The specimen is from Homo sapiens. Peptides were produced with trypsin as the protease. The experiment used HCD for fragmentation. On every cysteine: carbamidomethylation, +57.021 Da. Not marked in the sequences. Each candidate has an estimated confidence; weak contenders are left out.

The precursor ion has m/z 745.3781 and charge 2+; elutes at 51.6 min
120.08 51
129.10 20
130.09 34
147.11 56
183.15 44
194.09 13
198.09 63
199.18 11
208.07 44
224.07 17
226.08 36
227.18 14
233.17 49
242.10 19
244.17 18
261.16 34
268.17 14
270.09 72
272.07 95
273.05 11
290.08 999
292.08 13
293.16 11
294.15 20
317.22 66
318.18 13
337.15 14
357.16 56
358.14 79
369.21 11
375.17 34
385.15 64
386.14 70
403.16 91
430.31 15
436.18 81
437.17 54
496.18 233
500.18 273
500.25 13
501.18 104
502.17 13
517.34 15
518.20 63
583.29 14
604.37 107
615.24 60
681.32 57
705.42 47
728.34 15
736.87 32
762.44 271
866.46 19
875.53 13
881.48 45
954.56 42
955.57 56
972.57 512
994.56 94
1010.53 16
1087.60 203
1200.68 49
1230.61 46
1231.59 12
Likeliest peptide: (+43.01)-N(+0.98)MIDPLGTSSLGLK
Estimated confidence: fairly confident, 90%
Elemental formula: C63H108N16O23S
Theoretical neutral mass: 1488.7494 Da
Intensity explained: 68%
Bond coverage: 11 of 13
Source protein: Sodium- and chloride-dependent glycine transporter 2 (SLC6A5, Q9Y345)
Order not fixed by the main ion series: N1-M2, G12-L13
Assignments: 129.10 [y(1)-H2O], 130.09 [y(1)-NH3], 147.11 [y(1)], 268.17 [internal-PLG], 272.07 [b(2)-H2O], 273.05 [b(2)-NH3], 290.08 [b(2)], 317.22 [y(3)], 369.21 [internal-PLGT], 375.17 [a(3)], 385.15 [b(3)-H2O], 386.14 [b(3)-NH3], 403.16 [b(3)], 430.31 [y(4)], 500.18 [b(4)-H2O], 517.34 [y(5)], 518.20 [b(4)], 604.37 [y(6)], 615.24 [b(5)], 705.42 [y(7)], 728.34 [b(6)], 736.87 [parent-NH3++], 762.44 [y(8)], 875.53 [y(9)], 954.56 [y(10)-H2O], 972.57 [y(10)], 1087.60 [y(11)], 1200.68 [y(12)]